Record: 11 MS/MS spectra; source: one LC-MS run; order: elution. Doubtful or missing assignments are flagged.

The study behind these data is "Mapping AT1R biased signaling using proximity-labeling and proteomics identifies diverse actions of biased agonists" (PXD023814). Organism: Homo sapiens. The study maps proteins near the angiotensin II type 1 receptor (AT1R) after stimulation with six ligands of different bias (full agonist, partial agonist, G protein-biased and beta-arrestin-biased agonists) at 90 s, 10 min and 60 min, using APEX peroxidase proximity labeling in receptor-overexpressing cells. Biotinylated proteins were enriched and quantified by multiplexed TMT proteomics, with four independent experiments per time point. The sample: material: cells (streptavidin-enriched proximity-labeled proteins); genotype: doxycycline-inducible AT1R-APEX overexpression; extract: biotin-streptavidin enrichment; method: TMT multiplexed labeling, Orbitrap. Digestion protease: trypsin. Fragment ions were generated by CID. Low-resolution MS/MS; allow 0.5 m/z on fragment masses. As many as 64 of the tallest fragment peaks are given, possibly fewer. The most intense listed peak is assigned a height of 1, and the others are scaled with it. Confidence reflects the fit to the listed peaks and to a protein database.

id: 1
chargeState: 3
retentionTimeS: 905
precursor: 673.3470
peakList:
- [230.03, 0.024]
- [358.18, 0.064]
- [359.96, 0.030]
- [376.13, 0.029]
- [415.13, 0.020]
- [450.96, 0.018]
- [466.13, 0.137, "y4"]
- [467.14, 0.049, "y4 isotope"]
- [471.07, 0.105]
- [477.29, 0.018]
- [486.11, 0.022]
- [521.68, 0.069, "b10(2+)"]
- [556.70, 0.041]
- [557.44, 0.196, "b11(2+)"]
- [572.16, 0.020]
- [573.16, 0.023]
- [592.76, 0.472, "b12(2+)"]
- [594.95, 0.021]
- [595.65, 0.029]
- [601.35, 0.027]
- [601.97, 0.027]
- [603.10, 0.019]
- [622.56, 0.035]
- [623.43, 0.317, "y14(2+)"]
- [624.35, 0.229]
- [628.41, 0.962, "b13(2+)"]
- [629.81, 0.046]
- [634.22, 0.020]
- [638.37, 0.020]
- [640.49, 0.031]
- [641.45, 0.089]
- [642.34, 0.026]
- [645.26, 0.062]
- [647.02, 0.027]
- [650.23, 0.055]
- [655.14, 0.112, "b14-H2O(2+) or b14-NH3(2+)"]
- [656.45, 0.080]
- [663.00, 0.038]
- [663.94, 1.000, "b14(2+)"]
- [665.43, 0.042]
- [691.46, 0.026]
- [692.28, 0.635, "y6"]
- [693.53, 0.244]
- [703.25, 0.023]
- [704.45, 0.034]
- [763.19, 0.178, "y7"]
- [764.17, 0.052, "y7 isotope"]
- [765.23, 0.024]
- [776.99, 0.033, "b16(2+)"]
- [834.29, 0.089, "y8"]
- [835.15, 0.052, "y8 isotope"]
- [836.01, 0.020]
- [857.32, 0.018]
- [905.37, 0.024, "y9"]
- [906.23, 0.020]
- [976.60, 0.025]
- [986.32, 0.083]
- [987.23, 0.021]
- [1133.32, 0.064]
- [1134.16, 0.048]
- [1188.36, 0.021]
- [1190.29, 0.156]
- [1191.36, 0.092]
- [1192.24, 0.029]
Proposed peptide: [TMT6plex]-GDNQAGGAAAAAAAPEPPPR
Reliability: 90%

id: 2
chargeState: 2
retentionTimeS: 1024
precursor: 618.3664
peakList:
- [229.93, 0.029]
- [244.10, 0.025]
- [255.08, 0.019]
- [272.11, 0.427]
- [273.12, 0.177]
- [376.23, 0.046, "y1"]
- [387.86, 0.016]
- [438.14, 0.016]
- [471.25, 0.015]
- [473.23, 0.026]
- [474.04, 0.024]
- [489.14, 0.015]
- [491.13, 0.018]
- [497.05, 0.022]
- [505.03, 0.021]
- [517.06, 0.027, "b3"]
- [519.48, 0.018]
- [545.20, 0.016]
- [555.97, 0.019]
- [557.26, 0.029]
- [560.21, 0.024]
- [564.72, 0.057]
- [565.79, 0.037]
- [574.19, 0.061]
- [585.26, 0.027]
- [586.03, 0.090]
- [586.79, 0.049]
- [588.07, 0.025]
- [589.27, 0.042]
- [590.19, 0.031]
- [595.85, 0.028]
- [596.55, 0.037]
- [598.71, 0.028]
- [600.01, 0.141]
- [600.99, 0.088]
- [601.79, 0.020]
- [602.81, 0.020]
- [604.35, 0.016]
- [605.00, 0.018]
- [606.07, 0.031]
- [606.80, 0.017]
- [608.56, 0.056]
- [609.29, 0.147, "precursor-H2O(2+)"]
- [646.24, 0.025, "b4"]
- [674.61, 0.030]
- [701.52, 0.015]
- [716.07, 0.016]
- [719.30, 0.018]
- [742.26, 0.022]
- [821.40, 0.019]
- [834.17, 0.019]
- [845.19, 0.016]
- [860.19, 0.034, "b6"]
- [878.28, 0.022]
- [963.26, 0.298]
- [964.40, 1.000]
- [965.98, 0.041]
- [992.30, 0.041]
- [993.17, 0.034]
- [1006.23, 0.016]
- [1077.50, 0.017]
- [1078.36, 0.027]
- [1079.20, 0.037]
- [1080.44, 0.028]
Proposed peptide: [TMT6plex]-ASEEITK[TMT6plex]
Reliability: 50%

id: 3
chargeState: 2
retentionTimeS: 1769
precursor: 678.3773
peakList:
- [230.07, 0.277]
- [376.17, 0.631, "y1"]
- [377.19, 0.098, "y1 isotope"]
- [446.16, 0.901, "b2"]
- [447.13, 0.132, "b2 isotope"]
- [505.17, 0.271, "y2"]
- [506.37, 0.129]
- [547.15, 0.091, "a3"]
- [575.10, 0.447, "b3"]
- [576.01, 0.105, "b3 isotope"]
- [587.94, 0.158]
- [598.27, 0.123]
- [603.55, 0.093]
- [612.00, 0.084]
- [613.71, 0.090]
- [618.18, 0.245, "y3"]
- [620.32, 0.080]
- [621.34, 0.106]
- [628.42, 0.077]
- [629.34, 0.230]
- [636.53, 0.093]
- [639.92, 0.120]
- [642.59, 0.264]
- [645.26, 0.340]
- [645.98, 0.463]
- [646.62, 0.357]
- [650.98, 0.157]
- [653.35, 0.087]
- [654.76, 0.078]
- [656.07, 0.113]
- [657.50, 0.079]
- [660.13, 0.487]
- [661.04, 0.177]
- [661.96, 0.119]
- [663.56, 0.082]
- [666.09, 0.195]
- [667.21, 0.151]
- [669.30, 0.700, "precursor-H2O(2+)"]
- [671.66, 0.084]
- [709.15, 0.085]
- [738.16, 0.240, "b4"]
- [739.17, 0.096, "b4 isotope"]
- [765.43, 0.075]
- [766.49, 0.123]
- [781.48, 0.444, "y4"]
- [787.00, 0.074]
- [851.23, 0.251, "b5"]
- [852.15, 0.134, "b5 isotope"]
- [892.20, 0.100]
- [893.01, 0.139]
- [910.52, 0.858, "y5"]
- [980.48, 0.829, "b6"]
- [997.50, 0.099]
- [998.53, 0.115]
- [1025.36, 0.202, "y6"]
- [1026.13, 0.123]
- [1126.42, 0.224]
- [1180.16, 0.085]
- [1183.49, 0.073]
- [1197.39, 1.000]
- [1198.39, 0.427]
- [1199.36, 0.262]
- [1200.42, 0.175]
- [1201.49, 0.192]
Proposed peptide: [TMT6plex]-TDEYLEK[TMT6plex]
Reliability: 99%

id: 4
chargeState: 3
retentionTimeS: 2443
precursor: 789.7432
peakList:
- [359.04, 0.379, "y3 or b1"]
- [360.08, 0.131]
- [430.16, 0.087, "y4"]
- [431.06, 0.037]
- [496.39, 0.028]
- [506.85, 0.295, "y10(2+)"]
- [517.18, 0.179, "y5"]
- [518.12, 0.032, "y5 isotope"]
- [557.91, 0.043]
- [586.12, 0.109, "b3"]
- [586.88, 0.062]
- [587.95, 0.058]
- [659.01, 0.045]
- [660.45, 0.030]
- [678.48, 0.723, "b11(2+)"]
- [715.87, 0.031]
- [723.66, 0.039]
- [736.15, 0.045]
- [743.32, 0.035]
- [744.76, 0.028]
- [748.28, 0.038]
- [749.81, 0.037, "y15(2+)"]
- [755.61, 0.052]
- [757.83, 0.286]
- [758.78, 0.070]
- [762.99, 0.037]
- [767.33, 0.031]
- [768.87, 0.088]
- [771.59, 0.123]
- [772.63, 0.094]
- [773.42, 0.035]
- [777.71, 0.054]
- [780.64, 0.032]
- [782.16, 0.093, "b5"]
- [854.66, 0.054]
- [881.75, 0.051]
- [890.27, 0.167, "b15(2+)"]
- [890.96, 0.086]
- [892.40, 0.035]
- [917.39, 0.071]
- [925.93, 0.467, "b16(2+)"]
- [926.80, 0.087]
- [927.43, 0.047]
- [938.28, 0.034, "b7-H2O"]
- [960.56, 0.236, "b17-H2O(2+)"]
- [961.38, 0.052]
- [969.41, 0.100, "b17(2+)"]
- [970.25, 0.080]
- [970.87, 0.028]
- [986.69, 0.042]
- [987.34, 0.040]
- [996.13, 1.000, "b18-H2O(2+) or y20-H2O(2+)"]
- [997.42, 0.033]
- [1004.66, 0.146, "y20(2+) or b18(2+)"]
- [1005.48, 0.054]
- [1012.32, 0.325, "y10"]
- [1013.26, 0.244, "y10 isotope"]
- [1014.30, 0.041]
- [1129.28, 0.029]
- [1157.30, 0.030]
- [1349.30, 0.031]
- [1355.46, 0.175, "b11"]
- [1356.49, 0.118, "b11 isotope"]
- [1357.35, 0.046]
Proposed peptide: [TMT6plex]-ENLPVSSDGNLPQQAASAPSR
Reliability: 90%

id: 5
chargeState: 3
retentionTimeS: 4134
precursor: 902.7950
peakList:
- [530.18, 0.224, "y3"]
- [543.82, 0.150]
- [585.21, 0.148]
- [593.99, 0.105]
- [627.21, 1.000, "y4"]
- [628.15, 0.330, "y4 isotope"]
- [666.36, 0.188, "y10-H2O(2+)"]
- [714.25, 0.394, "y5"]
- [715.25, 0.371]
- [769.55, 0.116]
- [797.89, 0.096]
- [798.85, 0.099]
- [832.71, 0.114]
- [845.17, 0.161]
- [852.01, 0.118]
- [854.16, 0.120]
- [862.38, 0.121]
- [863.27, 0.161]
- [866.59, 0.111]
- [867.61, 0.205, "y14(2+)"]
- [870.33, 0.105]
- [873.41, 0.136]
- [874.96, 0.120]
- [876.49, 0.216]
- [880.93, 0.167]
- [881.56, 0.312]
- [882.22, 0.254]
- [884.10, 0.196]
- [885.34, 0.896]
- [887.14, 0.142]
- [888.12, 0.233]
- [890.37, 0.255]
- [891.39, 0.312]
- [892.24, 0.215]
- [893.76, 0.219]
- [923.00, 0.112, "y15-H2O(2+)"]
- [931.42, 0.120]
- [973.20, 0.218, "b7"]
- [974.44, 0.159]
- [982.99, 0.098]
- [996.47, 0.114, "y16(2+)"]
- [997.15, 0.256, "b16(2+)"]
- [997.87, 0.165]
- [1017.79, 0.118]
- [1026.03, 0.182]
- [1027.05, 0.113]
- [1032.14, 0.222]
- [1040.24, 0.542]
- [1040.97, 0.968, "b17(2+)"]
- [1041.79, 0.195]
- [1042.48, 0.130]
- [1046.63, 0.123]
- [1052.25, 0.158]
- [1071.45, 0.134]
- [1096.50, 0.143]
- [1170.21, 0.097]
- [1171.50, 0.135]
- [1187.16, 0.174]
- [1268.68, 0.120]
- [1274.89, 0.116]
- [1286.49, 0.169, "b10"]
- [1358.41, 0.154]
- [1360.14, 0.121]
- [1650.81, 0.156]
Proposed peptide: [TMT6plex]-AVEADEELTVAYGYDHSPPGK[TMT6plex]
Reliability: 90%

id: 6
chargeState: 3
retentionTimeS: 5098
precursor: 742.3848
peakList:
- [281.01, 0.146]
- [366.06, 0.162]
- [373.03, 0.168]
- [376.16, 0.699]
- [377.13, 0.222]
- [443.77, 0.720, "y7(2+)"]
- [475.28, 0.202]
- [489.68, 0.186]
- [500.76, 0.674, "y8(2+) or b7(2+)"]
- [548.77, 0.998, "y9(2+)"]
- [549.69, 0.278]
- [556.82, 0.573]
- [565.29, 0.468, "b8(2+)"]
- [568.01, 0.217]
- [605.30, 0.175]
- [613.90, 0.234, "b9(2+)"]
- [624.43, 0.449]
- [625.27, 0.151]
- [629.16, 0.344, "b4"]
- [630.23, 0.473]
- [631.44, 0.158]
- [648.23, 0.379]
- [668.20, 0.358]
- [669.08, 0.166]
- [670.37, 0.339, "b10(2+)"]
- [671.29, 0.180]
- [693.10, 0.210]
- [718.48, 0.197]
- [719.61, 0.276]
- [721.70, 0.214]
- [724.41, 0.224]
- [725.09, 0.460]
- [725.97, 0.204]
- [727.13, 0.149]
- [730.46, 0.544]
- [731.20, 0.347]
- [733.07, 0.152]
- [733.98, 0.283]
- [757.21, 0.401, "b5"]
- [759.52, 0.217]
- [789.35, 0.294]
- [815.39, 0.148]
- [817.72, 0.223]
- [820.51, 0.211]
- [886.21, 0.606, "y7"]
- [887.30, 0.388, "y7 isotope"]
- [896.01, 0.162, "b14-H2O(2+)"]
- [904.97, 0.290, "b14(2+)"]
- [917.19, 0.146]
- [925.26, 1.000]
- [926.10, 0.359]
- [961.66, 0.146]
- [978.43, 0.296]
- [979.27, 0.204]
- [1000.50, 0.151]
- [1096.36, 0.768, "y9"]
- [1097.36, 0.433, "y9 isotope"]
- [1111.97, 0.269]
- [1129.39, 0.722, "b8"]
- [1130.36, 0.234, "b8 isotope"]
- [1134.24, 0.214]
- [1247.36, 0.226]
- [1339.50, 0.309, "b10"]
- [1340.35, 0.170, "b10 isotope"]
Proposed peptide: [TMT6plex]-TQGLQNEEPLPEGWEIR
Reliability: 90%

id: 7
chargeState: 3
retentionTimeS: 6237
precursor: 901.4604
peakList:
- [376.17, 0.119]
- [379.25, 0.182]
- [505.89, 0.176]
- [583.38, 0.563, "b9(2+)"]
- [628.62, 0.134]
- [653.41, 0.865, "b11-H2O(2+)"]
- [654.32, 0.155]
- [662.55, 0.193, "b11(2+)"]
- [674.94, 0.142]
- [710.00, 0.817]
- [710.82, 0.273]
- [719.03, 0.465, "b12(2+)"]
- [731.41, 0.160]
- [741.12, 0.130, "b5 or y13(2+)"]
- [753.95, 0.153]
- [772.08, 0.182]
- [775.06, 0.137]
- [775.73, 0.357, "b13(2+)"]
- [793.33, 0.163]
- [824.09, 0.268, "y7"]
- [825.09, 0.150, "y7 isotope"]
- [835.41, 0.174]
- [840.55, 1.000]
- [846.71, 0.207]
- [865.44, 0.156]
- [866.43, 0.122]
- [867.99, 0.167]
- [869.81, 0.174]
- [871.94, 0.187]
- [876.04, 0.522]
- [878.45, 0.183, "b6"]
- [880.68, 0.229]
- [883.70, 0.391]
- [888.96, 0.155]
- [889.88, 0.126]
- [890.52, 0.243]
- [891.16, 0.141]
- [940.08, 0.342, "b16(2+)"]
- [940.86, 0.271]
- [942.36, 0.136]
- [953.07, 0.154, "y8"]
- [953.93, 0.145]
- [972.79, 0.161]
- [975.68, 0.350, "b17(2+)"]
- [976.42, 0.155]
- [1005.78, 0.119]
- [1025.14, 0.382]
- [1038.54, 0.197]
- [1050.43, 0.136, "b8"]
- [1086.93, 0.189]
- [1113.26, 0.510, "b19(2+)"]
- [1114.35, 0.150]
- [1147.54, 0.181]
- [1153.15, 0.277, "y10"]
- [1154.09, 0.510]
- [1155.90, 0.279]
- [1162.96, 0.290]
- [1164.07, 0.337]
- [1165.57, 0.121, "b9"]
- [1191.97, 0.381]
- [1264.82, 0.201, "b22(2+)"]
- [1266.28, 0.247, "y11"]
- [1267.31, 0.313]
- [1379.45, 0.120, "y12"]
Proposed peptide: [TMT6plex]-AVVELHTADGTLIEAEAC[Carbamidomethyl]DVGFR
Reliability: 99%

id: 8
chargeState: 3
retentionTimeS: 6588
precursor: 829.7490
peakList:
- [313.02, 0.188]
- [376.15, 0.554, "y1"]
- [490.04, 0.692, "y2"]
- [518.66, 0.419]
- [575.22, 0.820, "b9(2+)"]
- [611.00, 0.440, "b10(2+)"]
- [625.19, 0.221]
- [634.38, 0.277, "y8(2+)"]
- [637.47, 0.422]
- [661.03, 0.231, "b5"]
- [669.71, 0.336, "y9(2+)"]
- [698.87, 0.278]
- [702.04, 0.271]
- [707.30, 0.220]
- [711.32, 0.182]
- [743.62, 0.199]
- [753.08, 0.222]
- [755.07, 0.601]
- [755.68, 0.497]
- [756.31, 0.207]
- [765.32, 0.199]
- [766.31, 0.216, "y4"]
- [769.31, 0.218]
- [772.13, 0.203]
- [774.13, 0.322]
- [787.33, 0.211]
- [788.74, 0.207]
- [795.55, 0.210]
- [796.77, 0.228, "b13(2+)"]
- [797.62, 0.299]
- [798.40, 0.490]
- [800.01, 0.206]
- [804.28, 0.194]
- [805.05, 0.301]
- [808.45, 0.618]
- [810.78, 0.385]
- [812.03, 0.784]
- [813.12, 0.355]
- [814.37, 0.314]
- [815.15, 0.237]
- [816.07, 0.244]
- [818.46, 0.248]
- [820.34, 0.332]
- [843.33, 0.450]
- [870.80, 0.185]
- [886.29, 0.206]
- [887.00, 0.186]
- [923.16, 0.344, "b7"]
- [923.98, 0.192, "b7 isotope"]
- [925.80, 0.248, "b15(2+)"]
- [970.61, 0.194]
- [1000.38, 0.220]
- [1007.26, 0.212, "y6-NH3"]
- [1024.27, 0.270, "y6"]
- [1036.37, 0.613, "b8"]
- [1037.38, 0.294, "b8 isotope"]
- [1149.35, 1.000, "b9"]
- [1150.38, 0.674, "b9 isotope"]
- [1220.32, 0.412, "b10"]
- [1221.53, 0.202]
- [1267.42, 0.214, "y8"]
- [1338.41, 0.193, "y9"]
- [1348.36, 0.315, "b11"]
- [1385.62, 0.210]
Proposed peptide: [TMT6plex]-SGSEAFDLIAQDEEEFNK[TMT6plex]
Reliability: 99%

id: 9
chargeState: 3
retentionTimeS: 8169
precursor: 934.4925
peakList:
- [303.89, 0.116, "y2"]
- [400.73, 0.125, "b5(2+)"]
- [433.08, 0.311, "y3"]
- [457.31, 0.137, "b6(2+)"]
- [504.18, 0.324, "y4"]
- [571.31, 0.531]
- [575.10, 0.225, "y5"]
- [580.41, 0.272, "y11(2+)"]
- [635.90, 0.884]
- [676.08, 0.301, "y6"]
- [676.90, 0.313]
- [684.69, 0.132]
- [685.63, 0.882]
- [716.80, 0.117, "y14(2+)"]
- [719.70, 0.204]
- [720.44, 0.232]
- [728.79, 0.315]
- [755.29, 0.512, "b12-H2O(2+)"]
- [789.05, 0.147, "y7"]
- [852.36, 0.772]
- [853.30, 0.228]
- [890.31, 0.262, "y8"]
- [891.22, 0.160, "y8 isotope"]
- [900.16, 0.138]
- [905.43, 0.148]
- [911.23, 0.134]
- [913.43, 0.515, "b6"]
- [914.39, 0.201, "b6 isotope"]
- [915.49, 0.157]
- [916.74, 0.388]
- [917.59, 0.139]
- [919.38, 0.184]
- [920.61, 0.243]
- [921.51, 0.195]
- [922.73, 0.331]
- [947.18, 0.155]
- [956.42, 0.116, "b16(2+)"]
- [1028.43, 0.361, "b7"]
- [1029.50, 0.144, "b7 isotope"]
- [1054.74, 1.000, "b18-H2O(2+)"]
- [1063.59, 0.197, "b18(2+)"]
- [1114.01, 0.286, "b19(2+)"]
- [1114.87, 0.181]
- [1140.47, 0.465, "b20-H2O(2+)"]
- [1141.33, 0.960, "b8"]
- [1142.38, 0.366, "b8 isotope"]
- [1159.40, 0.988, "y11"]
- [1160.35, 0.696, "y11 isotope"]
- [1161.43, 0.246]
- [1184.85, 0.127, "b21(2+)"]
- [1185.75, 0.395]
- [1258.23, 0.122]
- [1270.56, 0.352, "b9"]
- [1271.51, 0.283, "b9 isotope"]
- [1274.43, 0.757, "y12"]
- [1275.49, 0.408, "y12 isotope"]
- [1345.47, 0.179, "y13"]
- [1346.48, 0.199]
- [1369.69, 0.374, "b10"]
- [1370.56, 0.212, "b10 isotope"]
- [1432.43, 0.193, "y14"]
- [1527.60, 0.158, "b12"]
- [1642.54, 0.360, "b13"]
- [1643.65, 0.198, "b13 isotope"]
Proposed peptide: [TMT6plex]-IQESLIDLEVSADPTATLTAAEER
Reliability: 99%

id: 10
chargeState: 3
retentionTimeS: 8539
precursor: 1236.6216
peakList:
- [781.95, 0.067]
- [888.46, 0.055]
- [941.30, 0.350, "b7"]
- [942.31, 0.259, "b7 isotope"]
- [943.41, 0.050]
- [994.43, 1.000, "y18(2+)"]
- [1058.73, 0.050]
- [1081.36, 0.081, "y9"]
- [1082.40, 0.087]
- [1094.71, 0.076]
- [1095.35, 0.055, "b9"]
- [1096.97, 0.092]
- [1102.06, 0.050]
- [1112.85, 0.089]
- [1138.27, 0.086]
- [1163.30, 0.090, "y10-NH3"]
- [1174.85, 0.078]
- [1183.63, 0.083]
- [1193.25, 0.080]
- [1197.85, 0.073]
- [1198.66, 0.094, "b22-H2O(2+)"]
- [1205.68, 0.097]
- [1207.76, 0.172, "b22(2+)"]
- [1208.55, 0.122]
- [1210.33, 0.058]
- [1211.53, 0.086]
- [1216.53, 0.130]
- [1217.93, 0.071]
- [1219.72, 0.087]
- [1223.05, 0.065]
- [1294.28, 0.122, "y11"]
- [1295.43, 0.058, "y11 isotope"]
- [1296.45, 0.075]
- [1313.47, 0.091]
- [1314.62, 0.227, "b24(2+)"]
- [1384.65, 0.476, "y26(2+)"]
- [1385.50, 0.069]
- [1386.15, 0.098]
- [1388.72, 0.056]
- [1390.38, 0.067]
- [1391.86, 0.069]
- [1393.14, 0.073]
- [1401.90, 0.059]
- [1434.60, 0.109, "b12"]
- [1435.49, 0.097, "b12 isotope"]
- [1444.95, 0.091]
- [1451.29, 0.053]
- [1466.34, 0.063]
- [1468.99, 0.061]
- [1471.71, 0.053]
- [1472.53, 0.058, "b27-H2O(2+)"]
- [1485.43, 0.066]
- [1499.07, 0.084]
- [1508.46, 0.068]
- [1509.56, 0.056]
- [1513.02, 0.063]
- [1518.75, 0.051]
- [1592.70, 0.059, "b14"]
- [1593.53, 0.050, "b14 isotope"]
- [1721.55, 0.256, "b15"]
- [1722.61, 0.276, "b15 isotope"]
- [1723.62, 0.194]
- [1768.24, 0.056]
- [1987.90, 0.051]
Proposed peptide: [TMT6plex]-LGPDDTLPGPELSAEPDGPLNVNVFTSAEELER
Reliability: 60%

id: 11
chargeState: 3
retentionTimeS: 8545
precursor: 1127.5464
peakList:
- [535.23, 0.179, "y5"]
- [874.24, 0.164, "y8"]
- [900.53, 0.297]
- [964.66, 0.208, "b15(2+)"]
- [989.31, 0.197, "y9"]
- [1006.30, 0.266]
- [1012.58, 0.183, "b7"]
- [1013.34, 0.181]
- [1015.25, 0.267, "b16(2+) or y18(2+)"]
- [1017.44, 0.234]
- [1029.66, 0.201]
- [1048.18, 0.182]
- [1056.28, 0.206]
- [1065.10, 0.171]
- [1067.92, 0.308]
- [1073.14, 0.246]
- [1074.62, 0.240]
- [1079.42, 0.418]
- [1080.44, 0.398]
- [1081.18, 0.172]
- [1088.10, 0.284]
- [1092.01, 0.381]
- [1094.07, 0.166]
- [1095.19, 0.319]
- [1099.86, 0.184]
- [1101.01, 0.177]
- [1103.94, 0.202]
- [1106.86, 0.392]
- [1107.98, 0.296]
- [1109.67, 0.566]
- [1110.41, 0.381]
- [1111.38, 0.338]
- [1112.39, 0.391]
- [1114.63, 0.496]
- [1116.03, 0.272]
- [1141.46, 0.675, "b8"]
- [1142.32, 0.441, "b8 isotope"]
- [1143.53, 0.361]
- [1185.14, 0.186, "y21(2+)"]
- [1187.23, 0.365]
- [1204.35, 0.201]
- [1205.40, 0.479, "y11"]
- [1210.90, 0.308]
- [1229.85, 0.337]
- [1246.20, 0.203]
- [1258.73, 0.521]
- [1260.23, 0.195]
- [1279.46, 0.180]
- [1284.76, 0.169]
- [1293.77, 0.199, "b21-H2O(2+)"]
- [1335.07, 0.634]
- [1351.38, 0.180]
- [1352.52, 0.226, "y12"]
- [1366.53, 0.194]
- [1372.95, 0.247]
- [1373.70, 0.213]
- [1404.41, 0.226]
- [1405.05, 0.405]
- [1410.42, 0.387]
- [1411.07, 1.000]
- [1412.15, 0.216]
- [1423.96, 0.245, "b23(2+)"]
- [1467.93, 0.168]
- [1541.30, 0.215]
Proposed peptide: [TMT6plex]-IELLQDAEPLDFNAETFTDDPLESESGR
Reliability: 90%